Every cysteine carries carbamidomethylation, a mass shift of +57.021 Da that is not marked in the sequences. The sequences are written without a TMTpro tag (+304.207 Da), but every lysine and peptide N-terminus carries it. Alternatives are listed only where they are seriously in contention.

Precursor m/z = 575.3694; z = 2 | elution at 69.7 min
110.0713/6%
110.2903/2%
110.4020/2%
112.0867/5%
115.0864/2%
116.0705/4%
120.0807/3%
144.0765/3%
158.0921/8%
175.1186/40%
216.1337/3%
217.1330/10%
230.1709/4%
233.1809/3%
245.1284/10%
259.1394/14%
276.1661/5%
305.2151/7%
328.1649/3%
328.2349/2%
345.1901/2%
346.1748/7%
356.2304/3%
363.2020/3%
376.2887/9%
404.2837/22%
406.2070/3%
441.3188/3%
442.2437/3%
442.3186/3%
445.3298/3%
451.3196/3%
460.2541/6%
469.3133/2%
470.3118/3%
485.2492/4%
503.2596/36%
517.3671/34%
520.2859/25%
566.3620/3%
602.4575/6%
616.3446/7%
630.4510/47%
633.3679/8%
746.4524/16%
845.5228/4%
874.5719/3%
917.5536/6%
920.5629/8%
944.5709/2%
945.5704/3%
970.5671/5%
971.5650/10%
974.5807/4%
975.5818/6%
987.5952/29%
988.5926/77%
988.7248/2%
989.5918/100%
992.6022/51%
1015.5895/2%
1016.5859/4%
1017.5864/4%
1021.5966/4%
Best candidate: VLLPFTR 98%
Elemental formula: C49[13C]7H93N11[15N]2O12; Calculated mass: 1148.7242 Da; Error: +0.0 ppm; Bond coverage: 5 of 6; From protein: Nuclear pore membrane glycoprotein 210 (NUP210, Q8TEM1); Residues: 33-39; Residues the ladder does not order: P4-F5
Labelled peaks: b3 at 630.4510, y1 at 175.1186, y4-NH3 at 503.2596, b2 at 517.3671, y4 at 520.2859, b1 at 404.2837, y6 at 746.4524, y2-NH3 at 259.1394, int(PF) at 245.1284, int(PF-CO) at 217.1330, a1 at 376.2887, y1-NH3 at 158.0921, y5 at 633.3679, int(PFT) at 346.1748, y5-NH3 at 616.3446, cleaved tag at 305.2151, a3 at 602.4575, immonium R-NH3 at 112.0867, y2 at 276.1661, y3-NH3 at 406.2070, b5 at 874.5719, immonium F at 120.0807, int(PFT-H2O) at 328.1649, precursor-H2O(2+) at 566.3620

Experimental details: This sample is of Homo sapiens origin. Recorded for this sample: material: cells. enzyme=trypsin. Precursor fragmentation: HCD.